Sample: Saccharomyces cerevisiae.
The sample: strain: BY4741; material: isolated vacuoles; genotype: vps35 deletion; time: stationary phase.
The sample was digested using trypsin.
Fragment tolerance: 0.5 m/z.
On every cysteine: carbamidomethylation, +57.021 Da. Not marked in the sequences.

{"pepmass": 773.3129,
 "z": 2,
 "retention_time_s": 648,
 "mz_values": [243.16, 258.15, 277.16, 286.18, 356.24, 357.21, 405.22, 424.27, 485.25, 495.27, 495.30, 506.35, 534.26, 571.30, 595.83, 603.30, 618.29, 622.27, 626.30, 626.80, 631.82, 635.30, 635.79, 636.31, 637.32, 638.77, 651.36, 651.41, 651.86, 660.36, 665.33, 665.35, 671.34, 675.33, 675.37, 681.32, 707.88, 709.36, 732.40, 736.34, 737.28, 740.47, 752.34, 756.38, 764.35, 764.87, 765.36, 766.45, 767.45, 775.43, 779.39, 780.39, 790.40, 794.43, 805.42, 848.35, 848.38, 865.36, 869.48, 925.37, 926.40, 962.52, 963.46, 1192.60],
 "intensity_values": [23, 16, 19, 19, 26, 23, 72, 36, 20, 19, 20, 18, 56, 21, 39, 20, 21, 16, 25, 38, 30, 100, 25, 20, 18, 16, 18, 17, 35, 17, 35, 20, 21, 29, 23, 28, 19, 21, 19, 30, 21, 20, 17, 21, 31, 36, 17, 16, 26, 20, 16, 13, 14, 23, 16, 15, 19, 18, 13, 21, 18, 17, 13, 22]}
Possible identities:
  FEQEFEDSEEEK, probability 0.99
PTMs: none
Theoretical neutral mass: 1544.6155 Da
Explained intensity: 31%
Cleavages seen: 5 of 11
Matched peaks:
mz,ion
258.15,y2-H2O
277.16,b2
405.22,y3 or b3
424.27,y7-H2O 2+
534.26,y4 or b4
571.30,y9 2+
603.30,y5-H2O
635.30,y10 2+
681.32,b5
736.34,y6
764.35,prec-H2O 2+
848.38,y7-NH3
865.36,y7
925.37,b7